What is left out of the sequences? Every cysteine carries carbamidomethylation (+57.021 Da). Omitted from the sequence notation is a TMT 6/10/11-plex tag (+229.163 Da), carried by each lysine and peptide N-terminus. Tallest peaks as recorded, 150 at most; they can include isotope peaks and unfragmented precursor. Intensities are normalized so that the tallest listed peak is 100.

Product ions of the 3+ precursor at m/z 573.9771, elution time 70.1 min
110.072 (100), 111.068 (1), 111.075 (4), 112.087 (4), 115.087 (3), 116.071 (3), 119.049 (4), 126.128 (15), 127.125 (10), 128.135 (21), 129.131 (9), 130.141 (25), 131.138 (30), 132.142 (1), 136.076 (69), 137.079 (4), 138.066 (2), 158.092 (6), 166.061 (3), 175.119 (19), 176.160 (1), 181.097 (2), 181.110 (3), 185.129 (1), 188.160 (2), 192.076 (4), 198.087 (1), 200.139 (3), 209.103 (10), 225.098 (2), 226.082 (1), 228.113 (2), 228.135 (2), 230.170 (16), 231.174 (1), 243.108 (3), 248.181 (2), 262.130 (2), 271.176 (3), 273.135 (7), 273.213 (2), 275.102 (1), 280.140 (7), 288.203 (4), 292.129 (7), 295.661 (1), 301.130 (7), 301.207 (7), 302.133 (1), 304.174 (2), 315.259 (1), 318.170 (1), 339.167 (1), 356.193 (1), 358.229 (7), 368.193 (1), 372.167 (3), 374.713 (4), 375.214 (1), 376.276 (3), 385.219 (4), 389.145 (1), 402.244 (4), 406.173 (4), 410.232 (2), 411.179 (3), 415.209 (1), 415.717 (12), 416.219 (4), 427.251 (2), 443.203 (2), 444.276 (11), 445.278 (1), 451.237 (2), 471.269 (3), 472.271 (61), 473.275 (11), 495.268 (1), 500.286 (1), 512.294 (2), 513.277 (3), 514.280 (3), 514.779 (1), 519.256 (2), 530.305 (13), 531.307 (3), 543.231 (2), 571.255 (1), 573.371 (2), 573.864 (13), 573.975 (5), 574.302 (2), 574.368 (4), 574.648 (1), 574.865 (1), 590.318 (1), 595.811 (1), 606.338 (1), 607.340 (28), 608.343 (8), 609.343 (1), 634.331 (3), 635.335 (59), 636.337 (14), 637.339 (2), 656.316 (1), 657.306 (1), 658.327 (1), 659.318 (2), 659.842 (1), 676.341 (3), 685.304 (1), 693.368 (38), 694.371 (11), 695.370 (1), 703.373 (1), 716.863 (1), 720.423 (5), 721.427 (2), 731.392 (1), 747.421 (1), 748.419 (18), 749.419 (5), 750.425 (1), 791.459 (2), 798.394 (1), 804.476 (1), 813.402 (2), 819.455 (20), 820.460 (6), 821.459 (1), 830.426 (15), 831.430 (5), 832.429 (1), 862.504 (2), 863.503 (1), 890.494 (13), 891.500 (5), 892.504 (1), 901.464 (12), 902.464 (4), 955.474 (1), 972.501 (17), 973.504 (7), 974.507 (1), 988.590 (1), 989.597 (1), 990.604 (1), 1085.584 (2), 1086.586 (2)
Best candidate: AGNYLAAHYQNLR
Match probability: 99%
Chemical formula: C74[13C]4H119N22[15N]O21 | Intensity explained: 89% | Cleavages seen: 12 of 12 | From protein: Complement C3 (C3, A0A8C0NYP3) | Precursor neutral mass: 1718.909 Da | Stretches of unproven order: none
Peak labels:
mz,ion
110.072,Imm-H
136.076,Imm-Y
472.271,b3
635.335,b4
693.368,y5
131.138,reporter ion
607.340,a4
130.141,reporter ion
128.135,reporter ion
819.455,b6
175.119,y1
748.419,b5
972.501,y8
230.170,tag ion
830.426,y6
126.128,reporter ion
636.337,b4 13C
890.494,b7
530.305,y4
901.464,y7
415.717,y6^2
694.371,y5 13C
473.275,b3 13C
444.276,a3
209.103,internal AH
127.125,reporter ion
129.131,reporter ion
608.343,a4 13C
358.229,b2
301.130,internal HY
280.140,internal AAH
273.135,internal HY-28
292.129,internal YQ
973.504,y8 13C
301.207,b1
820.460,b6 13C
158.092,y1-17
831.430,y6 13C
720.423,a5
573.975,precursor^3
749.419,b5 13C
891.500,b7 13C
902.464,y7 13C
111.075,Imm-H 13C
385.219,y3-17
416.219,y6^2 13C
137.079,Imm-Y 13C
406.173,internal YQN
288.203,y2
112.087,Imm-R-17
402.244,y3
181.110,internal AH-28
514.280,b8^2
531.307,y4 13C
513.277,y4-17
372.167,internal AHY
676.341,y5-17
271.176,y2-17
243.108,internal QN
200.139,internal NL-28
1085.584,y9
273.213,a1
862.504,a7
791.459,a6
813.402,y6-17
451.237,y7^2
228.135,internal NL
443.203,internal AAHY
1086.586,y9 13C
543.231,internal HYQN
637.339,b4 13C2
721.427,a5 13C
512.294,y4-18
519.256,internal YQNL
695.370,y5 13C2
445.278,a3 13C
974.507,y8 13C2
231.174,tag ion 13C
832.429,y6 13C2
955.474,y8-17
609.343,a4 13C2
821.459,b6 13C2
716.863,b11^2
185.129,internal LA
595.811,b9^2
302.133,internal HY 13C
132.142,reporter ion 13C
731.392,b5-17
659.842,b10^2
863.503,a7 13C
514.779,b8^2 13C
356.193,internal QNL
892.504,b7 13C2
750.425,b5 13C2

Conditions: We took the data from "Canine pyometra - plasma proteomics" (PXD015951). The sample was sourced from Canis lupus familiaris. Recorded for this sample: material: blood plasma. enzyme=trypsin. Mass spectrometer used: Q Exactive Plus.